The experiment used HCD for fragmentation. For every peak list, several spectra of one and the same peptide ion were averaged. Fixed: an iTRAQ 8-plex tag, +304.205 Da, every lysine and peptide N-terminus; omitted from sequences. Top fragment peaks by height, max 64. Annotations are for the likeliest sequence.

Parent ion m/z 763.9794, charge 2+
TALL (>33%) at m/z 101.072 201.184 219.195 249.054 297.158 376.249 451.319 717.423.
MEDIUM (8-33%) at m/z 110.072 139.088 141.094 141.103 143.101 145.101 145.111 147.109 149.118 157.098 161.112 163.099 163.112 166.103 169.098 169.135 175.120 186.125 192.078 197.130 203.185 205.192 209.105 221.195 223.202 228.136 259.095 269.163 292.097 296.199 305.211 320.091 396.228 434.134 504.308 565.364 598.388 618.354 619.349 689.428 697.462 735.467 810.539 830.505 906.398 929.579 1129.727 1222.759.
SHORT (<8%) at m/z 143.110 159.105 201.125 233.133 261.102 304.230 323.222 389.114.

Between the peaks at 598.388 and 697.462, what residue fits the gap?
The spacing comes out at 99.074. That corresponds to valine (V), residue mass 99.068.

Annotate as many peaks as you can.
{"y1": 451.319, "y2": 598.388, "y3": 697.462, "y4": 810.539, "b1": 376.249, "b2": 504.308, "b3": 618.354, "b4": 717.423, "b5": 830.505, "b6": 929.579, "a4": 689.428, "Q immonium": 101.072, "cleaved tag": 305.211, "b3 isotope": 619.349}

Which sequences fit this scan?
AQNVIVFK, confident, 99%

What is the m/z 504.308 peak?
The peak at m/z 504.308 is assigned to b2, which represents the first 2 residues (AQ), charge 1+.

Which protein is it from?
NAD(P) transhydrogenase subunit beta (pntB, P0AB67), residues 417 to 424.

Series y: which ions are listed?
y1, y2, y3 and y4.

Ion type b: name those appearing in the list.
b1, b2, b3, b4, b5 and b6.